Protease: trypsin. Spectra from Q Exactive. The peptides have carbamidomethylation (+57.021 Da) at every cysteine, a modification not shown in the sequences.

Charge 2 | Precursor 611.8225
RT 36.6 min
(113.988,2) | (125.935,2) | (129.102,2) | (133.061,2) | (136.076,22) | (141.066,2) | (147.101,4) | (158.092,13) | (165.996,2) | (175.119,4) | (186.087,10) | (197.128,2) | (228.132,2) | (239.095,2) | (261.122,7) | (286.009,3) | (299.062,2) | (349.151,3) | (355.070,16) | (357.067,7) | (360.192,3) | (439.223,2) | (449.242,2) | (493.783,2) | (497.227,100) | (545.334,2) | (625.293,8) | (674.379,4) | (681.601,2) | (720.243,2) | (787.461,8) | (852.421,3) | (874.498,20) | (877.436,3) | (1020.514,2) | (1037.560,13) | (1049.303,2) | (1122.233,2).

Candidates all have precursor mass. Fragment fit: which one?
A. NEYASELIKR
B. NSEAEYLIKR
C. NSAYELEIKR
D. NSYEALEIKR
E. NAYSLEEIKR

Pick E, NAYSLEEIKR. The matched b and y ions number 1 for A, 1 for B, 3 for C, 2 for D and 8 for E.

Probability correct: 99%
Assigned peaks: immonium Y = 136.076, y7 = 874.498, y8 = 1037.560, a2 = 158.092, b2 = 186.087, y6 = 787.461, y1 = 175.119, y5 = 674.379, b3 = 349.151, y4 = 545.334